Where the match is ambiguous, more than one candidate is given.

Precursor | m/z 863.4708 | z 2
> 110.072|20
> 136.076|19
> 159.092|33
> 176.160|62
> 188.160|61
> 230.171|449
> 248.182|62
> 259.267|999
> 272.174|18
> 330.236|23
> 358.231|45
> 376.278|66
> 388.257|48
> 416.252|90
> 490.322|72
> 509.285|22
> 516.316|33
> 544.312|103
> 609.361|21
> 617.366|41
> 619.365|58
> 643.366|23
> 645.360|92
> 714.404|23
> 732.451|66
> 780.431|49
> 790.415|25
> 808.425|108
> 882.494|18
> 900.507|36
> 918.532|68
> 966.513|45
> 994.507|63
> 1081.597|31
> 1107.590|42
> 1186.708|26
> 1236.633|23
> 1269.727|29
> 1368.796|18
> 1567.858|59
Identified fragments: 376.278 = y1; 490.322 = y2; 619.365 = y3; 732.451 = y4; 918.532 = y5; 1081.597 = y6; 416.252 = b1; 544.312 = b2; 645.360 = b3; 808.425 = b4; 994.507 = b5; 1107.590 = b6; 1236.633 = b7; 790.415 = b4-H2O; 388.257 = a1; 516.316 = a2; 617.366 = a3; 780.431 = a4; 966.513 = a5; 136.076 = Y immonium; 159.092 = W immonium; 230.171 = intact tag
ID: [TMT6plex]-WQTYWLENK[TMT6plex] (99%)
Mods: a TMT 6/10/11-plex tag on the N-terminus and a TMT 6/10/11-plex tag on K9
Monoisotopic mass: 1724.9292 Da
Precursor error: -1.2 ppm
Intensity explained: 51%

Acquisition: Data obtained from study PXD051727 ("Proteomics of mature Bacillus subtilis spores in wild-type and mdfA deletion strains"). Source organism: Bacillus subtilis PY79. Sample details: strain: PY79; material: mature spores; extract: high pH reversed-phase peptide fraction; fraction: 7. The proteins underwent trypsin digestion. Spectra from Orbitrap Fusion.